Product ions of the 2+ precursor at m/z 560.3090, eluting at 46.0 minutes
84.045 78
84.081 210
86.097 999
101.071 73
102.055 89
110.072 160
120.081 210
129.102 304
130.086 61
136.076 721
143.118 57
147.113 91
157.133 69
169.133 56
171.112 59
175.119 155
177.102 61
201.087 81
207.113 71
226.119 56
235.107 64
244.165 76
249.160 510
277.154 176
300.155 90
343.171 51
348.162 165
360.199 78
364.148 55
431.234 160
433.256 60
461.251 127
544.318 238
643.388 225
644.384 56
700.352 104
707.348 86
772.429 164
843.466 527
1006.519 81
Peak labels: 86.097 immonium L/I, 136.076 immonium Y, 843.466 y8, 249.160 a2, 544.318 y5, 643.388 y6, 277.154 b2, 772.429 y7, 431.234 y4, 175.119 y1, 300.155 internal AEV, 102.055 immonium E, 201.087 internal AE, 1006.519 y9, 84.045 immonium E-H2O, 360.199 y3, 101.071 immonium Q, 207.113 internal YA-CO, 235.107 internal YA, 364.148 internal YAE, 343.171 y3-NH3
Peptide matches:
1) LYAEVLAGQR 99%
Molecular formula: C50H82N14O15
Calculated monoisotopic mass: 1118.6084 Da
Bonds covered: 8 of 9
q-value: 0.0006
Observed mass: 1118.603 Da

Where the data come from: Digestion of the proteins employed trypsin. Instrument: Q Exactive (fragmentation by HCD).